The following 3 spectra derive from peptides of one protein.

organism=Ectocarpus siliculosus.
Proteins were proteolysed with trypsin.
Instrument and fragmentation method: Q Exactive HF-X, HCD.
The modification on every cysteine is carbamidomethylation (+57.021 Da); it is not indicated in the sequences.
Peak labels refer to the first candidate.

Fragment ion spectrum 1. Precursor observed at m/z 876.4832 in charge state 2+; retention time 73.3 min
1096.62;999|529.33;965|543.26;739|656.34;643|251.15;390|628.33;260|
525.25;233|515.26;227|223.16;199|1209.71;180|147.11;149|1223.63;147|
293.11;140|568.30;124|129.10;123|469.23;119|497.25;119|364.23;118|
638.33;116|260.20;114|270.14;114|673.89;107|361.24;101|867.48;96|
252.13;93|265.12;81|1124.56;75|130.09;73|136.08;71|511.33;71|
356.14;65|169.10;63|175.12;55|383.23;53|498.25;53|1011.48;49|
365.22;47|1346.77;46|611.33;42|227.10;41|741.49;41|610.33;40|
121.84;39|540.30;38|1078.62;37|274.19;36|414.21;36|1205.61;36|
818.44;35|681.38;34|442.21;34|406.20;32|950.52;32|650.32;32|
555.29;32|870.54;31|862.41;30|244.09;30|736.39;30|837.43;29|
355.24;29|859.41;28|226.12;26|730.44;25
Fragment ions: 1096.62 -> y10; 529.33 -> y5; 543.26 -> b4; 656.34 -> b5; 251.15 -> int LH; 525.25 -> b4-H2O; 515.26 -> a4; 223.16 -> int LH-CO; 1209.71 -> y11; 147.11 -> y1; 1223.63 -> b10; 293.11 -> b2; 568.30 -> int PEEIV; 129.10 -> y1-H2O; 469.23 -> int LPEE; 364.23 -> int LHL; 638.33 -> b5-H2O; 260.20 -> y2; 270.14 -> int PAT; 673.89 -> y12^2; 361.24 -> y3; 867.48 -> parent-H2O^2; 265.12 -> a2; 1124.56 -> b9; 130.09 -> y1-NH3; 136.08 -> Y immonium; 511.33 -> y5-H2O; 356.14 -> int PEE; 169.10 -> int PA; 383.23 -> int PATL; 1011.48 -> b8; 1346.77 -> y12; 227.10 -> int PE; 741.49 -> y7; 540.30 -> y10-NH3^2; 1078.62 -> y10-H2O; 414.21 -> int YLH; 1205.61 -> b10-H2O; 406.20 -> b3; 730.44 -> y13^2
Rank 1: EYLHLPEEIVPATLK
How sure: 99%

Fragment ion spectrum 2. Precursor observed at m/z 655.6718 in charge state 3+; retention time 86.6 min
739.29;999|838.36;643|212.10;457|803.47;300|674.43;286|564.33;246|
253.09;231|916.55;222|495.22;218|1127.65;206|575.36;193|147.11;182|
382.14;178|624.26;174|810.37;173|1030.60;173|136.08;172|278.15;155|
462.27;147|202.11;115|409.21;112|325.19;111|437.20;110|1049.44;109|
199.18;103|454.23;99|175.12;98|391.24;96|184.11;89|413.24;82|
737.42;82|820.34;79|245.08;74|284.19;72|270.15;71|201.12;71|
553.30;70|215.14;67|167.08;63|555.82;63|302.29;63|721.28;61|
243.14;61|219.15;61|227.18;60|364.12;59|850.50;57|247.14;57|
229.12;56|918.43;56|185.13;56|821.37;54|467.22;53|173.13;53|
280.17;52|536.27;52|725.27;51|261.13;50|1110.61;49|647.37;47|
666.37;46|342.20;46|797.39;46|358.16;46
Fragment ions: 739.29 -> b6; 838.36 -> b7; 212.10 -> int PN; 803.47 -> y7; 674.43 -> y6; 564.33 -> y10^2; 253.09 -> b2; 916.55 -> y8; 495.22 -> b4; 1127.65 -> y10; 575.36 -> y5; 147.11 -> y1; 382.14 -> b3; 624.26 -> b5; 810.37 -> a7; 1030.60 -> y9; 278.15 -> y2; 462.27 -> y4; 325.19 -> int PNL; 1049.44 -> b9; 454.23 -> int PNLE; 391.24 -> y3; 184.11 -> int PN-CO; 413.24 -> int EVLA; 245.08 -> int DE; 201.12 -> int EV-CO; 553.30 -> int PNLEV; 215.14 -> int EI-CO; 555.82 -> y10-NH3^2; 721.28 -> b6-H2O; 243.14 -> int EI; 364.12 -> b3-H2O; 229.12 -> int EV; 185.13 -> int LA; 467.22 -> a4; 261.13 -> y2-NH3; 342.20 -> int LEV; 358.16 -> int DEI
Rank 1: HDEIEDVPNLEVLALMK
How sure: 99%

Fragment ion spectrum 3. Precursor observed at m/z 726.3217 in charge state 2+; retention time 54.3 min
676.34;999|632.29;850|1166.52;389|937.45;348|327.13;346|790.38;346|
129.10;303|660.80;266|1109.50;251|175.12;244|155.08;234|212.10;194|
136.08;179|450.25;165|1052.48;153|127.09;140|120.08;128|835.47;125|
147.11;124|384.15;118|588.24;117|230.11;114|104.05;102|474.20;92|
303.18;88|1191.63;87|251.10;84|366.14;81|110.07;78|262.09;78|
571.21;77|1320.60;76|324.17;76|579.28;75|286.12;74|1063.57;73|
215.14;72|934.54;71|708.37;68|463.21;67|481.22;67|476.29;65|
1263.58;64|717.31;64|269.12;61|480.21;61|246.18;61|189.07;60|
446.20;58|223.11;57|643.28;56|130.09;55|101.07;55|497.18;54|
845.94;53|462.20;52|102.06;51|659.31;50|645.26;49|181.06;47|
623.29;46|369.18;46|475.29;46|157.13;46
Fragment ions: 676.34 -> y5; 632.29 -> y11^2; 1166.52 -> y10; 937.45 -> y7; 327.13 -> int PGGD; 790.38 -> y6; 660.80 -> y12^2; 1109.50 -> y9; 175.12 -> y1; 155.08 -> int GP; 212.10 -> int NP; 450.25 -> y3; 1052.48 -> y8; 127.09 -> int GP-CO; 120.08 -> F immonium; 588.24 -> int PGGDFN; 104.05 -> M immonium; 474.20 -> int DFNP; 303.18 -> y2; 1320.60 -> y12; 579.28 -> y4; 286.12 -> b3; 1263.58 -> y11; 717.31 -> parent-H2O^2; 269.12 -> int GPGG; 189.07 -> b2; 101.07 -> Q immonium; 497.18 -> b6-H2O; 102.06 -> E immonium; 659.31 -> y5-NH3; 623.29 -> y11-H2O^2
Rank 1: MGPGGDFNPEFQR
How sure: 99%

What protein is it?
Plectin/eS10 N-terminal domain-containing protein (Esi_0071_0067, D7G639).

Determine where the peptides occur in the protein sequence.
HDEIEDVPNLEVLALMK (32-48), EYLHLPEEIVPATLK (79-93), MGPGGDFNPEFQR (129-141).

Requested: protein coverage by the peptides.
45 out of 160 residues (28%).